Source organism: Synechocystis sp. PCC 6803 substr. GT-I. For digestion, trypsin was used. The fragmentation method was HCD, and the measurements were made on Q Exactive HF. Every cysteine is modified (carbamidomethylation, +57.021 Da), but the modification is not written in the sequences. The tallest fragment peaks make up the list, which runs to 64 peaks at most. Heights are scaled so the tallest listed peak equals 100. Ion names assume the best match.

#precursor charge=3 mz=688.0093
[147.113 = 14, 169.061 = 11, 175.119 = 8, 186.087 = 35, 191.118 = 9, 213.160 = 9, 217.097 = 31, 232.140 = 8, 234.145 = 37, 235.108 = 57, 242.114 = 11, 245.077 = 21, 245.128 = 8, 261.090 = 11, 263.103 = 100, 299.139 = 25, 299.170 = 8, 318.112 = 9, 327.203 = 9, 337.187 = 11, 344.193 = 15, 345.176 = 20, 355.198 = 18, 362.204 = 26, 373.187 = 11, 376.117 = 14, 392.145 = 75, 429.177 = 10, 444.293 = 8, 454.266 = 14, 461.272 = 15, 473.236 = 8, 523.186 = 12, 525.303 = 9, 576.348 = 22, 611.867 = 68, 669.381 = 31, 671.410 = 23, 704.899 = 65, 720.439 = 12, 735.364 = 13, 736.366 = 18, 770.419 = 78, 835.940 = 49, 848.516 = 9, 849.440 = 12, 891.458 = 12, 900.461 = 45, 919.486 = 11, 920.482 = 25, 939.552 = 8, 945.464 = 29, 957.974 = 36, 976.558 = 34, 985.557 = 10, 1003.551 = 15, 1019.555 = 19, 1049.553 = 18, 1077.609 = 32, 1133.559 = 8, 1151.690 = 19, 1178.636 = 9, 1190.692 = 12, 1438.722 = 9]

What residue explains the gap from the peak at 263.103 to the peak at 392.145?
Between the peaks lies a gap of 129.042, matching glutamate (E), for which the residue mass is 129.043.

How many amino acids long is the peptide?
18 residues in total.

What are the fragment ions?
mz,ion
147.113,y1 +K
234.145,y2 +S
362.204,y3 +Q
461.272,y4 +V
671.410,y6 +PL
1151.690,y10
576.348,y10²⁺
611.867,y11²⁺ +A
669.381,y12²⁺ +D
704.899,y13²⁺ +A
770.419,y14²⁺ +M
835.940,y15²⁺ +M
900.461,y16²⁺ +E
957.974,y17²⁺ +D
263.103,b2 +FD
392.145,b3 +E
523.186,b4 +M
344.193,y3-H2O
345.176,y3-NH3
327.203,y6-H2O²⁺
891.458,y16-H2O²⁺
235.108,a2
213.160,int. LV
245.077,int. DE
261.090,int. EM
318.112,int. MAD
376.117,int. DEM
525.303,int. PLVQS

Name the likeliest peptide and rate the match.
FDEMMADAPNRLPLVQSK
Est. probability: 0.99
Probable co-eluting peptide: GQLTGAQYIVLGR, charge 2, m/z 688.39; its peaks: y1 175.119, b2 186.087, y2 232.140, b3 299.170, y4 444.293, y6 720.439, y9 976.558, y10 1077.609, y11 1190.692